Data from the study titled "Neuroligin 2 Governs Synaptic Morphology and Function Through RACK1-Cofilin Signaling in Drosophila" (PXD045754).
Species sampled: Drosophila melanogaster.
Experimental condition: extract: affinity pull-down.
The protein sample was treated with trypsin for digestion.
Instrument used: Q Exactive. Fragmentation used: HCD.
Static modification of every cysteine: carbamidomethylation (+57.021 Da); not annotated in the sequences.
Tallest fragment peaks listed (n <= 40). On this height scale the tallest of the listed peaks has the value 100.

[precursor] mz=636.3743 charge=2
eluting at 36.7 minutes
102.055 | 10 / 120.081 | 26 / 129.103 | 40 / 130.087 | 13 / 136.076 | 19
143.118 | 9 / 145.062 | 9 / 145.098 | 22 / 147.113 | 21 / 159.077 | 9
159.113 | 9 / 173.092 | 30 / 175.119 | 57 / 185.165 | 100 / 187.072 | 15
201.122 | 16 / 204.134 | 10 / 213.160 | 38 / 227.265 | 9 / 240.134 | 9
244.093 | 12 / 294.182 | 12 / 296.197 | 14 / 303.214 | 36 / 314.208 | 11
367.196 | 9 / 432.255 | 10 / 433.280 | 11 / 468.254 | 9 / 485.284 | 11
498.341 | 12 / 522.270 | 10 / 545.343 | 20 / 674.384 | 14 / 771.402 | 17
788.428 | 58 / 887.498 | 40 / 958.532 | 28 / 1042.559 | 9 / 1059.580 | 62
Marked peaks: 175.119 is y1 | 303.214 is y2 | 432.255 is y3 | 545.343 is y4 | 674.384 is y5 | 788.428 is y6 | 887.498 is y7 | 958.532 is y8 | 1059.580 is y9 | 213.160 is b2 | 314.208 is b3 | 771.402 is y6-NH3 | 1042.559 is y9-NH3 | 296.197 is b3-H2O | 185.165 is a2 | 145.098 is TA-CO internal | 173.092 is TA internal | 201.122 is VT internal | 244.093 is NE internal | 102.055 is imm E
Best hit: LVTAVNEIEKR
P(correct): 0.90
Chemical formula: C55H98N16O18
Share of listed intensity explained: 69%
Bond coverage: 9 of 10
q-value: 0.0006
Organism: Drosophila melanogaster
Residues whose order the peaks leave open: L1-V2